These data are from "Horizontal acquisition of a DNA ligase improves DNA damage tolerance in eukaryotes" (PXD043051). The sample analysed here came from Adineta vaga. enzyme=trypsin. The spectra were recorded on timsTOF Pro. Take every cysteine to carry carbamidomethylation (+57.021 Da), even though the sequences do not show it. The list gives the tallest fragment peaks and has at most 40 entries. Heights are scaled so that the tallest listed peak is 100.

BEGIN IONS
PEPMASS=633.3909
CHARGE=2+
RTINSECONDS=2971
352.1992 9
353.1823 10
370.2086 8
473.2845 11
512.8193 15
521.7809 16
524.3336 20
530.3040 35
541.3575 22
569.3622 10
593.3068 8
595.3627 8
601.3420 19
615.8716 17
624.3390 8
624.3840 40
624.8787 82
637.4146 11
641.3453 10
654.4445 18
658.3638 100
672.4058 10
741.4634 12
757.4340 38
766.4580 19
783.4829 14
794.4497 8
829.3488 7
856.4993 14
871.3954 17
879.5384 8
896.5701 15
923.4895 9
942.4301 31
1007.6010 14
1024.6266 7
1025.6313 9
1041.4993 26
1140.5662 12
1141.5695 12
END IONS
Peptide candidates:
  QIQLEIPLRR (confidence 50%)
  QIQIELPLRR (confidence 50%)
I/L variants: identical fragment masses.
Matched peaks for the leading candidate: b3-H2O = 352.1992, b3-NH3 = 353.1823, b3 = 370.2086, y8²⁺ = 512.8193, y4-NH3 = 524.3336, y4 = 541.3575, y9²⁺ = 569.3622, precursor-H2O²⁺ = 624.3840, precursor-NH3²⁺ = 624.8787, y5-NH3 = 637.4146, y5 = 654.4445, y6-NH3 = 766.4580, y6 = 783.4829, y7-NH3 = 879.5384, y7 = 896.5701, y8-NH3 = 1007.6010, y8 = 1024.6266, y8 isotope = 1025.6313